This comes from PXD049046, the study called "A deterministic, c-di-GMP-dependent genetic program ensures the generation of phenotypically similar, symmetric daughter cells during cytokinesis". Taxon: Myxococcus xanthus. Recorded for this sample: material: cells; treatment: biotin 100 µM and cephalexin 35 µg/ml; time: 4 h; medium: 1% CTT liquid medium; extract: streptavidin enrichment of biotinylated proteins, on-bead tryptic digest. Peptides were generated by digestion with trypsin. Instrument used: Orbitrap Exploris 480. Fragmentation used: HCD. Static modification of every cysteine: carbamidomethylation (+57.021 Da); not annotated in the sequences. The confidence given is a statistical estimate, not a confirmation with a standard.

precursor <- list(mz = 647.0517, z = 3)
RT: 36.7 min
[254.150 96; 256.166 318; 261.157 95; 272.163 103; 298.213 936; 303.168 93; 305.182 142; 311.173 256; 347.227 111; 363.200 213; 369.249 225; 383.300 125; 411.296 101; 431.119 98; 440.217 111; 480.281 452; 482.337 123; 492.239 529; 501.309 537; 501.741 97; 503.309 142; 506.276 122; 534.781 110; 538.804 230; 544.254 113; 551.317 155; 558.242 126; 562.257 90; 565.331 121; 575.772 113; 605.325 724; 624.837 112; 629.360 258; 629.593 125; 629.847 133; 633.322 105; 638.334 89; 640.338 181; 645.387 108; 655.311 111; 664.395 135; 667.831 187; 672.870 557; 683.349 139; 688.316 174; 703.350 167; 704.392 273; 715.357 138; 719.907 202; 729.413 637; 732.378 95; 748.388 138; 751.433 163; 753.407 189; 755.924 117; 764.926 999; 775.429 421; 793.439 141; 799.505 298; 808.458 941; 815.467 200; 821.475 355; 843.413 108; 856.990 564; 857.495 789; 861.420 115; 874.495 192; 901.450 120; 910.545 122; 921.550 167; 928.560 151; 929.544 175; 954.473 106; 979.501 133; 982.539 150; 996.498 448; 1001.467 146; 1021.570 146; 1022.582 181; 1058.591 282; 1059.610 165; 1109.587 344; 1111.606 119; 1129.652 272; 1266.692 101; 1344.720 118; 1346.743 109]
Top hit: LLAIALSQAMQGLKPVASK [almost certain]
Chemical formula: C87H155N23O24S | Precursor error: -0.2 ppm | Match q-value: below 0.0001 | Residues the ladder does not order: M10-Q11, G12-K14, P15-V16, A17-K19
Peak assignments:
| m/z | ion |
|---|---|
| 254.150 | internal ALS-H2O |
| 256.166 | internal AIA |
| 272.163 | internal ALS |
| 298.213 | b3 |
| 305.182 | y3 |
| 369.249 | internal LAIA |
| 383.300 | a4 |
| 411.296 | b4 |
| 482.337 | b5 |
| 501.309 | y5 |
| 565.331 | y11++ |
| 629.360 | y12++ |
| 672.870 | y13++ |
| 729.413 | y14++ |
| 755.924 | y15-H2O++ |
| 764.926 | y15++ |
| 799.505 | y8 |
| 821.475 | y16++ |
| 856.990 | y17++ |
| 857.495 | y17++ M+1 |
| 910.545 | y9-NH3 |
| 1058.591 | y10 |
| 1129.652 | y11 |
| 1344.720 | y13 |
Probably mixed in: QGAASFLGEGTLGSLGFLSK (3+, m/z 647.34): y3 347.227, y5 551.317, y7 751.433, y8 808.458